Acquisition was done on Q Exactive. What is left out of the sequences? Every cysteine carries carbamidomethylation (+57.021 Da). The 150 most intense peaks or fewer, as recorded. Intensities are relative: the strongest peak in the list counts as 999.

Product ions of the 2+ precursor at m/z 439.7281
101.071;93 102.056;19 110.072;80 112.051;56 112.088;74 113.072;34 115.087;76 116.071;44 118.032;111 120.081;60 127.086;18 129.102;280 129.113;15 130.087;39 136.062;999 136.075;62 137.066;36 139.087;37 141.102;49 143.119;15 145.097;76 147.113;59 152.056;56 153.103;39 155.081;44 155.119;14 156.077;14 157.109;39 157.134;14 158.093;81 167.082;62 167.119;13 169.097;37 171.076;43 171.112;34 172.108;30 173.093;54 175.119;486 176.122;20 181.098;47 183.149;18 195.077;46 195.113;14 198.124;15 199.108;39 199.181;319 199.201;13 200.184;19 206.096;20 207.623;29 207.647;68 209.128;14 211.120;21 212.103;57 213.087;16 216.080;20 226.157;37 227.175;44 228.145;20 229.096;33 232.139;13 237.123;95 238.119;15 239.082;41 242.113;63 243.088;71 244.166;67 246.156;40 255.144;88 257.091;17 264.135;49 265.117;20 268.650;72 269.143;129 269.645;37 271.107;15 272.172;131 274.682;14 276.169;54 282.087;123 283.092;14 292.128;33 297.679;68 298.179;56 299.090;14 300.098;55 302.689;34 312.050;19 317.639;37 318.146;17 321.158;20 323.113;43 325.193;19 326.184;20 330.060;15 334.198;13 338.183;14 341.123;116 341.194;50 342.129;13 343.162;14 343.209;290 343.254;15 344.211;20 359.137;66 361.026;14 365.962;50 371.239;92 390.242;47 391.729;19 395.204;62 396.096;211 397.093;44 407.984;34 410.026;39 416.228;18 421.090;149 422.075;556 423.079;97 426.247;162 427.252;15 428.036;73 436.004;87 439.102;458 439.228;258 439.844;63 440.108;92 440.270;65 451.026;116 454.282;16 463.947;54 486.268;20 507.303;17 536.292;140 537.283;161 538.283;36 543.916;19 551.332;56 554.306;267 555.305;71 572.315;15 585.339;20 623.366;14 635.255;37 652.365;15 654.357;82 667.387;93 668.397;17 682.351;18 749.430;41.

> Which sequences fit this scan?
1. LLQT(+79.97)PAR, almost certain

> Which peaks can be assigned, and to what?
  175.119 y(1)
  199.181 a(2)
  343.209 y(3)
  554.306 y(5)-H3PO4
  426.247 y(4)-H3PO4
  101.071 Q immonium
  667.387 y(6)-H3PO4
  158.093 y(1)-NH3
  112.088 R-NH3 immonium
  555.305 y(5)-H3PO4 iso1
  227.175 b(2)
  246.156 y(2)
  157.109 y(1)-H2O
  317.639 y(5)-H2O(2+)
  635.255 y(5)-NH3
  344.211 y(3) iso1
  326.184 y(3)-NH3
  176.122 y(1) iso1
  228.145 y(2)-H2O
  325.193 y(3)-H2O
  200.184 a(2) iso1
  668.397 y(6)-H3PO4 iso1
  318.146 y(5)-H2O(2+) iso1
  129.113 R immonium
  427.252 y(4)-H3PO4 iso1
  334.198 y(6)-H3PO4(2+)

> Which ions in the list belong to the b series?
b2.

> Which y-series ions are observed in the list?
y1, y2 and y3.

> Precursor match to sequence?
The m/z calculates to 439.7284, so the error is -0.7 ppm.

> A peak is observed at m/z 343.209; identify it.
The ion at m/z 343.209 is y(3), corresponding to the last 3 residues (PAR), charge 1+.